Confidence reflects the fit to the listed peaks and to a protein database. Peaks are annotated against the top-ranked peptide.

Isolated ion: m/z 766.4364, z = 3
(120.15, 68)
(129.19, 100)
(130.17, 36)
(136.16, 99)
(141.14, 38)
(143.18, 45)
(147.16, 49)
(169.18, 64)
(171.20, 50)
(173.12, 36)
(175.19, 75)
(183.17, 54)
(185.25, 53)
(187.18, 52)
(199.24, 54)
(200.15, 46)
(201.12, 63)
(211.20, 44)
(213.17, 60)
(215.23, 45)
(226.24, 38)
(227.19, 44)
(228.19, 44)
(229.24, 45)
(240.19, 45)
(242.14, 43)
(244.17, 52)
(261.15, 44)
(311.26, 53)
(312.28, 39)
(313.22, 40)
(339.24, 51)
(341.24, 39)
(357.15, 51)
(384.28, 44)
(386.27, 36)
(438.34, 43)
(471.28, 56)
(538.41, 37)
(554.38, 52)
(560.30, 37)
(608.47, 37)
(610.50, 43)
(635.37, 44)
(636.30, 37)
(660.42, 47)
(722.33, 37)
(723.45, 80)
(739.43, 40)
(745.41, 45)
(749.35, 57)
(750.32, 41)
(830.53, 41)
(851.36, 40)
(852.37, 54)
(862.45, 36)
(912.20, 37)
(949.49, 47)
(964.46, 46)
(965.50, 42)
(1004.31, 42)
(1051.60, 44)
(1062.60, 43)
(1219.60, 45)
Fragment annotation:
mz,ion
136.16,imm. Y
141.14,a2
169.18,b2
175.19,y1
226.24,b3
339.24,b4
560.30,y5
608.47,b7
610.50,y11++
723.45,y6
739.43,y14++
964.46,y8
1051.60,y9
Best candidate: APGLAVVLVGSNPASQIYVASKR, 99%
Molecular formula: C103H173N29O30
Calculated mass: 2296.2903 Da
Precursor error: -1.3 ppm
Share of listed intensity explained: 22%
Cleavages seen: 11 of 22
Order not fixed by the main ion series: A1-P2, A5-V7, L8-V9, G10-N12, P13-A14, Q16-I17, V19-K22

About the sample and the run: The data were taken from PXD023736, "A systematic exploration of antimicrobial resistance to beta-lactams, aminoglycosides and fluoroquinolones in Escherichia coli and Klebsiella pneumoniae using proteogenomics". The sample was taken from Escherichia coli. The sample: material: cell pellet; medium: Mueller-Hinton II broth; time: overnight culture. Proteolytic enzyme: trypsin. Spectra from Orbitrap Fusion Lumos, fragmentation method HCD. Expect fragment mass errors of up to 0.5 m/z.